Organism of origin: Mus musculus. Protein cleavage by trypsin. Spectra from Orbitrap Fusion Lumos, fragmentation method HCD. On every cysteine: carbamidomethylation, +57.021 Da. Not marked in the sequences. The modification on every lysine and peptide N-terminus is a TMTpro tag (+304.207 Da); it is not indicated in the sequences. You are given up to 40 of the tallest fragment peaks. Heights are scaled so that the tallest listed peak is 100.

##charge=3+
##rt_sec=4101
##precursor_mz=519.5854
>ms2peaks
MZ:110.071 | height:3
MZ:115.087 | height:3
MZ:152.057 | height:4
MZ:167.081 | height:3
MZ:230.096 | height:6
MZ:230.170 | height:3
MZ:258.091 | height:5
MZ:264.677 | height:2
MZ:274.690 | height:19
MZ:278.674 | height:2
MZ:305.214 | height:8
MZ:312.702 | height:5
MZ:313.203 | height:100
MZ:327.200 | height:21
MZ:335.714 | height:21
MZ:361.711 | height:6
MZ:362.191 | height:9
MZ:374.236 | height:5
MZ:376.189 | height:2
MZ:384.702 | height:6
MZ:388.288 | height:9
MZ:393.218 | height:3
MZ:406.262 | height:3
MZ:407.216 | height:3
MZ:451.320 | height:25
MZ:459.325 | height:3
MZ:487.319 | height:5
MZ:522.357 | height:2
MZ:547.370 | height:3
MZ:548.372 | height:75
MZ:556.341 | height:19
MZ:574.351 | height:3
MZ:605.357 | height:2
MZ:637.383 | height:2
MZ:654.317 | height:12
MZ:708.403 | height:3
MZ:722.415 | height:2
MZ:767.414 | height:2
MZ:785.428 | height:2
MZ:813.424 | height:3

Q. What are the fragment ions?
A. {"y1 +K": 451.320, "y2 +P": 548.372, "y2++": 274.690, "y3 +C": 708.403, "b2-H3PO4": 487.319, "b3-H3PO4": 654.317, "tag ion": 305.214}

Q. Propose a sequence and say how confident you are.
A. S[Phospho]IS[Phospho]PCPK
Confidence: 99%

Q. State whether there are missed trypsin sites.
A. Count: 0.